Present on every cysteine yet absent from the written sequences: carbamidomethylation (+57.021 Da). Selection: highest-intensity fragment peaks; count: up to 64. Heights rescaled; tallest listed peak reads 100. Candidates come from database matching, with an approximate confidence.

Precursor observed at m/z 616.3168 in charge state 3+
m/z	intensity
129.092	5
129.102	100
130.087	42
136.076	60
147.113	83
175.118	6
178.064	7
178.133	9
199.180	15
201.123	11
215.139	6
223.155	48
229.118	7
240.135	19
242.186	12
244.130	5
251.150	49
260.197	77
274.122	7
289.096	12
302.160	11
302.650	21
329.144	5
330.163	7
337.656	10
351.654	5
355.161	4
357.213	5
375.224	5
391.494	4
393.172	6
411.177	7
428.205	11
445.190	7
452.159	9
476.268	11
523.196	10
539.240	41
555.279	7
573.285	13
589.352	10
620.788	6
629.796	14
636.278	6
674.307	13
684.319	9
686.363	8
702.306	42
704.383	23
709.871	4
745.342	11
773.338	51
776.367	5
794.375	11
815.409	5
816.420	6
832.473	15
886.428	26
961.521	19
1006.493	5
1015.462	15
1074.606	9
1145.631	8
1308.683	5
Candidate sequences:
* HLCQYAIEKDLTDIK 99%
Formula: C81H131N21O26S
Mass error: -0.5 ppm
Explained intensity: 83%
Protein: Acetyl coenzyme A hydrolase transferase (EmuJ_001087900, A0A068YM40)
Taxon: Echinococcus multilocularis
Order taken from the database: H1-L2
Peak annotations:
129.092	5	n/a
129.102	100	y1-H2O
130.087	42	y1-NH3
136.076	60	Y immonium
147.113	83	y1
175.118	6	n/a
178.064	7	n/a
178.133	9	n/a
199.180	15	n/a
201.123	11	internal DL-CO
215.139	6	internal LT
223.155	48	a2
229.118	7	internal DL
240.135	19	n/a
242.186	12	y2-H2O
244.130	5	internal KD
251.150	49	b2
260.197	77	y2
274.122	7	internal LC
289.096	12	internal CQ
302.160	11	n/a
302.650	21	n/a
329.144	5	n/a
330.163	7	internal DLT
337.656	10	n/a
351.654	5	b5++
355.161	4	n/a
357.213	5	y3-H2O
375.224	5	y3
391.494	4	n/a
393.172	6	b3-H2O
411.177	7	b3
428.205	11	n/a
445.190	7	internal DLTD
452.159	9	internal CQY
476.268	11	y4
523.196	10	internal CQYA
539.240	41	b4
555.279	7	n/a
573.285	13	n/a
589.352	10	y5
620.788	6	b10-H2O++
629.796	14	b10++
636.278	6	n/a
674.307	13	a5
684.319	9	n/a
686.363	8	y6-H2O
702.306	42	b5
704.383	23	y6
709.871	4	y12-H2O++
745.342	11	a6
773.338	51	b6
776.367	5	n/a
794.375	11	b13++
815.409	5	n/a
816.420	6	n/a
832.473	15	y7
886.428	26	b7
961.521	19	y8
1006.493	5	n/a
1015.462	15	b8
1074.606	9	y9
1145.631	8	y10
1308.683	5	y11

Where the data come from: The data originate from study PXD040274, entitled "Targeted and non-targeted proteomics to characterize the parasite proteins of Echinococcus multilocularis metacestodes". The biological material was derived from Echinococcus multilocularis. Recorded for this sample: material: metacestode vesicle tissue; method: nanoLC C18, Q Exactive, data-dependent label-free. Proteins were subjected to digestion with trypsin. Fragmentation method: HCD.